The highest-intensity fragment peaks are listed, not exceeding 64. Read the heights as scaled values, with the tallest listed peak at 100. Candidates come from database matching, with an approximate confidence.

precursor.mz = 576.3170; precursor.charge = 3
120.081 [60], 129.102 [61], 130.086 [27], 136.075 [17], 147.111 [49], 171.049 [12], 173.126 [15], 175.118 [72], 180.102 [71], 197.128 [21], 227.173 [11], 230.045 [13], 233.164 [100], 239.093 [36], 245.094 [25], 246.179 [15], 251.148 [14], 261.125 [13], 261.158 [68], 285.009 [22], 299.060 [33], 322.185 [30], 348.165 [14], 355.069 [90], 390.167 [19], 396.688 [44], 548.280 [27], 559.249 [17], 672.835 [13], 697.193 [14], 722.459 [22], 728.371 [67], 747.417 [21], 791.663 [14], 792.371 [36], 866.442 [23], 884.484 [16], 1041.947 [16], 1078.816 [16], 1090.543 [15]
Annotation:
m/z 147.111: y1 +K
m/z 246.179: y2 +V
m/z 747.417: y7
m/z 884.484: y8 +H
m/z 261.125: b2 +IM[+15.9949]
m/z 390.167: b3 +E
m/z 129.102: y1-H2O
m/z 130.086: y1-NH3
m/z 197.128: b2-CH4SO
Best match: IM[+15.9949]ELLNLHTTADLVK
Confidence: 90%
PTMs: oxidation on M2
Chemical formula: C76H131N19O24S
Theoretical neutral mass: 1725.9335 Da
Precursor mass error: -2.5 ppm
Backbone bonds with an ion: 6 of 14
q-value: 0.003
Source protein: Response regulator, LuxR family (NITMOv2_4038, A0A0K2GIJ7)
Residues: 189-203
Species: Nitrospira moscoviensis
Measured neutral mass: 1725.929 Da
Order not shown by the fragments: I1-M2, L4-L7, T9-L13

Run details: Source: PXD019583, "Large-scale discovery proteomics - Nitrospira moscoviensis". The sample under study is from Nitrospira moscoviensis. Sample conditions: run type: fraction series; strain: M-1; genome: NZ_CP011801.1; material: cells; medium: NOB mineral salts medium with nitrite; setting: membrane bioreactor, steady state; extract: soluble protein fraction, high pH reversed-phase fractionated; fraction: high pH fraction 7. Digestion of the proteins employed trypsin. The instrument in this experiment was Q Exactive.